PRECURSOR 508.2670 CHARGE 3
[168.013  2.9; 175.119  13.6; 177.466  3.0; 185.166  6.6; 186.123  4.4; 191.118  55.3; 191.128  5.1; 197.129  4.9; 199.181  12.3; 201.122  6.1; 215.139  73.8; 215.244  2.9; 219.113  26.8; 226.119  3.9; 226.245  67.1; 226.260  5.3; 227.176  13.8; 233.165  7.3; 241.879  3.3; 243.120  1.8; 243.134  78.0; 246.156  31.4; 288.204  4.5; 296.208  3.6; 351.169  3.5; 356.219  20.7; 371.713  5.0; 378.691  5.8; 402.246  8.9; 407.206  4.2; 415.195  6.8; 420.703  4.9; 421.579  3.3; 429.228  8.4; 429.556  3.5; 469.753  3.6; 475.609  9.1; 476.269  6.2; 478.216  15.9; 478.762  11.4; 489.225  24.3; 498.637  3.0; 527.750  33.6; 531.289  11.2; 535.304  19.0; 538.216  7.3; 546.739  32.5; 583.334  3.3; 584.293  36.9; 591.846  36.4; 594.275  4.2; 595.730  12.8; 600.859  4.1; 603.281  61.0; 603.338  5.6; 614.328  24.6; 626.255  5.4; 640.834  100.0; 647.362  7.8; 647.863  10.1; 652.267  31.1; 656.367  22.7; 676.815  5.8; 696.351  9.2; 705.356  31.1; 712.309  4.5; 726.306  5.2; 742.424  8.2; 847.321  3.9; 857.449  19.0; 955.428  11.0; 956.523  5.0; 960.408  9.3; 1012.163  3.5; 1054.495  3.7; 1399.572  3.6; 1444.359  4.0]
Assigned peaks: 175.119 y1, 288.204 y2, 402.246 y3, 531.289 y4, 712.309 y5, 420.703 y6 2+, 955.428 y7, 478.216 y7 2+, 1054.495 y8, 527.750 y8 2+, 584.293 y9 2+, 640.834 y10 2+, 705.356 y11 2+, 243.134 b2, 356.219 b3, 614.328 y5-H3PO4, 742.424 y6-H3PO4, 371.713 y6-H3PO4 2+, 857.449 y7-H3PO4, 429.228 y7-H3PO4 2+, 956.523 y8-H3PO4, 478.762 y8-H3PO4 2+, 535.304 y9-H3PO4 2+, 591.846 y10-H3PO4 2+, 656.367 y11-H3PO4 2+, 696.351 y11-H2O 2+, 215.139 a2, 475.609 prec-H3PO4 3+, 199.181 int. LL-CO, 227.176 int. LL
Match: IELLVDKT(+79.97)ENLR
Probability: 0.99
PTMs: phosphorylation on T8 | Chemical formula: C63H112N17O24P | Calculated monoisotopic mass: 1521.7804 Da | Error: -0.8 ppm | Backbone bonds with an ion: 11 of 11 | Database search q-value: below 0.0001 | Order not fixed by the main ion series: none

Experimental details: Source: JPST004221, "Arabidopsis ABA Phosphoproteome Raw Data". In terms of species, the sample is from Arabidopsis thaliana. Sample details: strain: Col-0; genotype: wild type; material: root; treatment: abscisic acid (ABA); dose: 50 µM; time: 0 min; extract: phosphopeptide enrichment (HAMMOC). For digestion, trypsin was used. MS/MS on Q Exactive, fragmentation by HCD.